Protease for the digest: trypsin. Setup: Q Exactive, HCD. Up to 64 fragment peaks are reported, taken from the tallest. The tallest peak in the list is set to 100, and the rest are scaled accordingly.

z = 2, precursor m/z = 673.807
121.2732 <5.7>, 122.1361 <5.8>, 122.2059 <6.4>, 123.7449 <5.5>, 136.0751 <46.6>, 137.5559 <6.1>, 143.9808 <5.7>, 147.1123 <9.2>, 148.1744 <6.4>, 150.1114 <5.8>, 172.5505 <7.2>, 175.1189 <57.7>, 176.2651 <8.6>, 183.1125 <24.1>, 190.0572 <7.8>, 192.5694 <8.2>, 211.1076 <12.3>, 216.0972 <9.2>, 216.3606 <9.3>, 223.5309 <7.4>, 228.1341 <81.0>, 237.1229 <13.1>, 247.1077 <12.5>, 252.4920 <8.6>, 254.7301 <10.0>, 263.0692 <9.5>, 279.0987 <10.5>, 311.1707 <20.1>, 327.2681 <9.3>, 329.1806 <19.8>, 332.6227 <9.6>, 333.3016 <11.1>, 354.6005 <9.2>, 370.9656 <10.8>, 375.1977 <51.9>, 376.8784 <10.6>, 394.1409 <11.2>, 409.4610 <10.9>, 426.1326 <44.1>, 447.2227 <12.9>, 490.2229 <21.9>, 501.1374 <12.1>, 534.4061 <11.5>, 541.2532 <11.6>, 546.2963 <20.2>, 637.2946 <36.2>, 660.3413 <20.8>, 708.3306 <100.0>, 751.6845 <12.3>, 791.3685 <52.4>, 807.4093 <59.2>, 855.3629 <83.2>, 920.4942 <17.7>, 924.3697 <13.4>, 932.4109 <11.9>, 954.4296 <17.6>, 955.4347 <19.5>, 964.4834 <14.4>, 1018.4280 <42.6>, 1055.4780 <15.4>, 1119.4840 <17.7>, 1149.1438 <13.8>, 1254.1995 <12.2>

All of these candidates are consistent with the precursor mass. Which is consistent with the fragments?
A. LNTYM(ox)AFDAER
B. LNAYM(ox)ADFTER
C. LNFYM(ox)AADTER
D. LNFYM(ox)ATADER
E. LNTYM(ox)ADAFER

Option A.

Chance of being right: 99%
Fragment ions: {"136.08": "imm Y", "175.12": "y1", "211.11": "b2-NH3", "216.10": "int(NT)", "228.13": "b2", "311.17": "b3-H2O", "329.18": "b3", "375.20": "y3", "490.22": "y4", "637.29": "y5", "708.33": "y6", "791.37": "y7-CH4SO", "855.36": "y7", "954.43": "y8-CH4SO", "955.43": "y8-CH4SO iso1", "1018.43": "y8", "1055.48": "y9-CH4SO", "1119.48": "y9"}